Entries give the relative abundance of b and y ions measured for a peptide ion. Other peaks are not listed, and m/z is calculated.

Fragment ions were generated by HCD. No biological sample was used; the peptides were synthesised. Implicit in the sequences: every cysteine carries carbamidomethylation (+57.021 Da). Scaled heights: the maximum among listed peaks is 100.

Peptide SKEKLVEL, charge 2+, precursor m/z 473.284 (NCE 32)
132.102 100 y_1
216.134 49 b_2
261.145 18 y_2
293.682 4 b_5^2
343.216 16 b_6^2
345.177 29 b_3
360.213 5 y_3
407.737 38 b_7^2
429.768 18 y_7^2
586.356 49 b_5
601.392 22 y_5
685.424 85 b_6
730.435 78 y_6
814.467 56 b_7
858.529 4 y_7

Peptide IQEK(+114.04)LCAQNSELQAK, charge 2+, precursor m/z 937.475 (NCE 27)
147.113 4 y_1
218.150 15 y_2
242.150 22 b_2
346.208 19 y_3
371.193 14 b_3
459.293 17 y_4
588.335 8 y_5
613.330 26 b_4
675.367 12 y_6
726.414 31 b_5
752.383 17 y_12^2
789.410 23 y_7
816.904 40 y_13^2
880.933 20 y_14^2
886.445 14 b_6
917.469 23 y_8
957.482 13 b_7
988.506 41 y_9
1085.541 11 b_8
1148.536 100 y_10
1261.620 61 y_11
1415.658 5 b_11
1503.758 17 y_12
1632.801 17 y_13
1656.801 4 b_13

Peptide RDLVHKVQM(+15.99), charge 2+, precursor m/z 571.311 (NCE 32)
166.053 43 y_1
272.135 11 b_2
294.112 55 y_2
375.224 84 b_6^2
385.219 9 b_3
393.180 13 y_3
424.759 100 b_7^2
484.288 46 b_4
488.788 73 b_8^2
521.275 19 y_4
621.347 83 b_5
658.334 17 y_5
749.442 90 b_6
848.510 77 b_7

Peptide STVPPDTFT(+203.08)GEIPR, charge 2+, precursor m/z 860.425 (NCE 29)
189.087 2 b_2
272.172 2 y_2
385.256 2 y_3
716.851 100 y_11^2
1022.515 1 y_7
1123.563 1 y_8
1335.643 6 y_10
1432.695 12 y_11

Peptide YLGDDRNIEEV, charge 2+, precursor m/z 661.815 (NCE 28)
118.086 9 y_1
247.129 4 y_2
277.155 17 b_2
449.203 2 b_4
474.233 3 b_8^2
538.754 8 b_9^2
580.283 3 y_10^2
603.275 5 b_10^2
759.400 3 y_6
834.374 5 b_7
874.427 11 y_7
947.458 11 b_8
989.453 6 y_8
1046.475 100 y_9
1076.501 38 b_9
1159.559 10 y_10
1205.543 10 b_10

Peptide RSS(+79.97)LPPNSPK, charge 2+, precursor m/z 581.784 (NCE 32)
147.113 26 y_1
244.140 17 b_2
244.166 100 y_2
331.198 28 y_3
411.139 7 b_3
460.205 11 b_8^2
524.223 9 b_4
542.293 54 y_5
639.346 84 y_6
752.430 26 y_7
832.371 15 b_7
919.403 30 b_8

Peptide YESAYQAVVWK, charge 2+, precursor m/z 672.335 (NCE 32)
147.113 18 y_1
293.113 79 b_2
333.192 51 y_2
380.145 18 b_3
432.261 43 y_3
447.248 4 y_7^2
451.182 3 b_4
531.329 19 y_4
602.366 29 y_5
614.246 2 b_5
730.425 27 y_6
813.341 2 b_7
893.488 48 y_7
912.410 1 b_8
964.525 22 y_8
1051.557 100 y_9
1180.600 16 y_10

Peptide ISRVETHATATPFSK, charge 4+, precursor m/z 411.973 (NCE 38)
147.113 46 y_1
201.123 4 b_2
234.145 100 y_2
239.637 30 y_4^2
357.224 8 b_3
381.213 54 y_3
412.225 84 b_7^2
447.743 42 b_8^2
456.293 1 b_4
478.266 52 y_4
480.251 5 y_9^2
498.267 23 b_9^2
533.786 7 b_10^2
579.314 3 y_5
585.336 30 b_5
650.351 3 y_6
686.383 56 b_6
751.398 4 y_7
822.436 1 y_8
823.442 17 b_7
894.479 3 b_8

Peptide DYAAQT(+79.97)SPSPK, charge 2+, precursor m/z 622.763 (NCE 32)
147.113 10 y_1
244.166 23 y_2
258.145 3 y_5^2
279.098 100 b_2
331.198 6 y_3
350.135 56 b_3
412.681 12 y_7^2
421.172 10 b_4
428.250 31 y_4
448.200 7 y_8^2
483.718 6 y_9^2
515.282 28 y_5
696.296 4 y_6
824.355 8 y_7
895.392 43 y_8
966.429 50 y_9

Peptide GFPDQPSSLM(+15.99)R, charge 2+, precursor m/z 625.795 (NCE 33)
175.119 6 y_1
205.097 5 b_2
305.155 1 y_5^2
322.154 4 y_2
353.681 4 y_6^2
417.711 3 y_7^2
435.238 4 y_3
522.270 5 y_4
523.750 56 y_9^2
597.285 1 y_10^2
609.302 9 y_5
706.355 100 y_6
834.414 18 y_7
949.441 18 y_8
1046.494 14 y_9

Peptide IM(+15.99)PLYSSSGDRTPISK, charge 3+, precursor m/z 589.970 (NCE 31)
147.113 9 y_1
234.145 16 y_2
261.127 22 b_2
358.180 1 b_3
444.282 5 y_4
524.275 2 y_10^2
567.791 7 y_11^2
649.323 27 y_12^2
701.430 4 y_6
705.865 12 y_13^2
754.391 100 y_14^2
827.909 2 y_15^2
873.479 4 y_8
960.511 5 y_9
1047.543 6 y_10
1134.575 11 y_11
1297.638 12 y_12
1410.722 2 y_13

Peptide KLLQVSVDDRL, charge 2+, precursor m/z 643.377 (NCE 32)
242.186 18 b_2
288.203 27 y_2
355.270 15 b_3
403.230 66 y_3
483.329 4 b_4
518.257 7 y_4
577.830 4 b_10^2
582.397 10 b_5
617.325 10 y_5
704.357 78 y_6
803.426 76 y_7
883.525 17 b_8
931.484 75 y_8
1044.568 100 y_9
1157.652 38 y_10

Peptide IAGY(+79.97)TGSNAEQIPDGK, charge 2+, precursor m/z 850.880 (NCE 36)
147.113 3 y_1
185.128 9 b_2
204.134 34 y_2
242.150 14 b_3
319.161 13 y_3
416.214 100 y_4
485.180 8 b_4
529.298 10 y_5
657.357 3 y_6
786.399 6 y_7
844.324 2 b_8
857.436 4 y_8
915.361 2 b_9
971.479 3 y_9
1044.403 2 b_10
1058.511 3 y_10
1115.533 8 y_11
1172.462 2 b_11
1216.580 4 y_12

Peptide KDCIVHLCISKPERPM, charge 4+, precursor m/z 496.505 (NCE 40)
150.058 4 y_1
244.129 6 b_2
247.111 11 y_2
315.157 33 y_5^2
373.188 2 y_9^3
377.189 16 b_6^2
379.205 2 y_6^2
403.212 11 y_3
404.160 4 b_3
433.731 5 b_7^2
456.569 2 y_11^3
513.747 9 b_8^2
517.244 4 b_4
532.255 26 y_4
559.278 5 y_9^2
570.289 1 b_9^2
615.820 5 y_10^2
616.312 14 b_5
629.308 100 y_5
684.350 8 y_11^2
733.884 4 y_12^2
753.371 8 b_6
757.403 7 y_6
844.435 15 y_7
866.455 4 b_7
957.519 5 y_8
1026.486 1 b_8
1117.549 8 y_9
1230.633 3 y_10